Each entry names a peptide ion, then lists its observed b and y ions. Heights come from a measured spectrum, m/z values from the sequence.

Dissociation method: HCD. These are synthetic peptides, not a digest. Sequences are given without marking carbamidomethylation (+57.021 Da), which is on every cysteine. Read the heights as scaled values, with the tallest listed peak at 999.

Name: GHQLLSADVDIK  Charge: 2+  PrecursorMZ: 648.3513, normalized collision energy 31
147.113; 486 [y1]
195.088; 999 [b2]
260.197; 446 [y2]
323.146; 408 [b3]
375.224; 187 [y3]
411.709; 35 [b8 2+]
436.230; 246 [b4]
461.243; 23 [b9 2+]
474.292; 70 [y4]
549.314; 166 [b5]
551.311; 8 [y10 2+]
589.319; 67 [y5]
619.841; 25 [y11 2+]
636.346; 39 [b6]
660.356; 49 [y6]
707.383; 24 [b7]
747.388; 184 [y7]
822.410; 60 [b8]
860.472; 194 [y8]
973.556; 184 [y9]
1101.615; 183 [y10]
1149.590; 12 [b11]

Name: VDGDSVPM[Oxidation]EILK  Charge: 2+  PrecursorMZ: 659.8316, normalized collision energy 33
147.113; 140 [y1]
215.103; 249 [b2]
260.197; 91 [y2]
272.124; 52 [b3]
373.281; 35 [y3]
373.709; 35 [y6 2+]
387.151; 75 [b4]
474.183; 50 [b5]
502.324; 34 [y4]
573.251; 23 [b6]
649.359; 21 [y5]
746.412; 999 [y6]
845.480; 103 [y7]
932.512; 141 [y8]
1047.539; 51 [y9]
1104.561; 173 [y10]
1219.588; 118 [y11]

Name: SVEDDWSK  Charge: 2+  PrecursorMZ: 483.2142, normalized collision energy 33
147.113; 999 [y1]
187.108; 369 [b2]
234.145; 293 [y2]
420.224; 197 [y3]
535.251; 172 [y4]
546.204; 108 [b5]
650.278; 238 [y5]
779.321; 737 [y6]

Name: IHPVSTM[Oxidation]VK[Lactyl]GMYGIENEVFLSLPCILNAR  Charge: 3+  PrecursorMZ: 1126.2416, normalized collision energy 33
175.119; 719 [y1]
246.156; 223 [y2]
251.150; 999 [b2]
360.199; 512 [y3]
447.271; 299 [b4]
473.283; 549 [y4]
586.367; 170 [y5]
745.363; 344 [b13 2+]
782.387; 200 [b7]
881.455; 543 [b8]
923.447; 229 [b16 2+]
987.969; 551 [b17 2+]
1081.571; 797 [b9]
1138.593; 353 [b10]
1269.633; 676 [b11]
1432.696; 412 [b12]
1489.718; 172 [b13]
1602.802; 278 [b14]
1632.317; 350 [y28 2+]

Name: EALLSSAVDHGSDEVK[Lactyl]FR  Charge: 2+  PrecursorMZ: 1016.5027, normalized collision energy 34
175.119; 258 [y1]
201.087; 727 [b2]
314.171; 667 [b3]
322.187; 125 [y2]
427.255; 106 [b4]
514.287; 30 [b5]
522.303; 109 [y3]
573.781; 98 [y9 2+]
601.319; 39 [b6]
621.372; 120 [y4]
631.294; 97 [y10 2+]
672.356; 24 [b7]
680.828; 61 [y11 2+]
716.347; 105 [y12 2+]
750.414; 357 [y5]
759.863; 88 [y13 2+]
803.379; 118 [y14 2+]
859.921; 156 [y15 2+]
865.441; 73 [y6]
916.463; 78 [y16 2+]
952.473; 232 [y7]
1009.495; 807 [y8]
1023.511; 58 [b10]
1146.554; 999 [y9]
1261.581; 719 [y10]
1282.591; 38 [b13]
1360.649; 298 [y11]
1431.686; 217 [y12]
1510.702; 34 [b15]
1518.718; 273 [y13]
1605.750; 405 [y14]
1710.818; 29 [b16]
1718.834; 105 [y15]

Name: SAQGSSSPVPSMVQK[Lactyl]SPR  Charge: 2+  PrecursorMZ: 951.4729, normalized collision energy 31
159.076; 37 [b2]
175.119; 200 [y1]
272.172; 186 [y2]
287.135; 27 [b3]
344.156; 95 [b4]
359.204; 270 [y3]
431.188; 130 [b5]
518.221; 18 [b6]
551.290; 108 [y9 2+]
559.320; 87 [y4]
605.253; 93 [b7]
687.378; 180 [y5]
702.305; 25 [b8]
786.447; 99 [y6]
801.374; 81 [b9]
917.487; 26 [y7]
1004.519; 34 [y8]
1101.572; 999 [y9]
1200.641; 68 [y10]
1297.693; 888 [y11]
1343.626; 12 [b14]
1384.725; 133 [y12]
1471.757; 119 [y13]
1558.789; 73 [y14]